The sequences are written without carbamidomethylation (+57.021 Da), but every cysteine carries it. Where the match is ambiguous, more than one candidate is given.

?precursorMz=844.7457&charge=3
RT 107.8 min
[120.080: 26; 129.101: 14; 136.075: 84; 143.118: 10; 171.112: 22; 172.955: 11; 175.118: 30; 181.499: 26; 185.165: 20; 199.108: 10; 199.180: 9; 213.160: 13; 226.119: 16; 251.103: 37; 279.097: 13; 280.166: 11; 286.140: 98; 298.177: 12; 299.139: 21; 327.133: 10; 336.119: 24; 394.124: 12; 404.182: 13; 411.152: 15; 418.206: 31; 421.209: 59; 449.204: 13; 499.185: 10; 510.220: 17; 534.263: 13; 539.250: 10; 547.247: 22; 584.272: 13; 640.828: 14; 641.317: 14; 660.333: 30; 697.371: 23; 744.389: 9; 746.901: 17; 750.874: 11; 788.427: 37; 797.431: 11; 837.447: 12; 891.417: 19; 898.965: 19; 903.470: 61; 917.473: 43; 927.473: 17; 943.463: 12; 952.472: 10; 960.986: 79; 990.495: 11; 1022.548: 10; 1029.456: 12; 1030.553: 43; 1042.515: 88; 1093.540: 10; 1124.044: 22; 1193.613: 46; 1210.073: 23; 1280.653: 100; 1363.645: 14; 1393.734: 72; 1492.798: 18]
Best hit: LGDYYDDPTVLSYLEKLEGADR
P(correct): 0.99
Not ruled out: none in contention
Mods: none; Elemental formula: C113H170N26O40; Matched intensity: 79%; Protein match: ARC6 IMS domain-containing protein (KIW84_060142, A0A9D4W021); Residues: 489-510; Measured neutral mass: 2531.215 Da
Explained peaks: 136.075 (Imm-Y); 143.118 (a2); 171.112 (b2); 175.118 (y1); 185.165 (int. VL-CO); 199.108 (int. PT); 213.160 (int. VL); 251.103 (int. SY); 279.097 (int. DY); 280.166 (int. PTV-H2O); 286.140 (b3); 298.177 (int. PTV); 299.139 (int. YY-CO); 327.133 (int. YY); 336.119 (int. GDY); 394.124 (int. YDD); 418.206 (y4); 421.209 (a4); 449.204 (b4); 499.185 (int. GDYY); 547.247 (y5); 640.828 (y11++); 660.333 (y6); 697.371 (y12++); 746.901 (y13++); 788.427 (y7); 797.431 (y14++); 837.447 (y15-NH3++); 903.470 (y16++); 917.473 (y8); 952.472 (y17-NH3++); 960.986 (y17++); 1030.553 (y9); 1042.515 (y18++); 1124.044 (y19++); 1193.613 (y10); 1210.073 (y21++); 1280.653 (y11); 1393.734 (y12); 1492.798 (y13)

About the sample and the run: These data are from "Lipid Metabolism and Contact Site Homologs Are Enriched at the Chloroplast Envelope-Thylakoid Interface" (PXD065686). The sample was sourced from Lathyrus oleraceus. Sample details: material: chloroplast membrane fraction; extract: sucrose gradient membrane fraction, in-gel tryptic digest. The digestion used trypsin. The experiment used Orbitrap Eclipse as its mass spectrometer.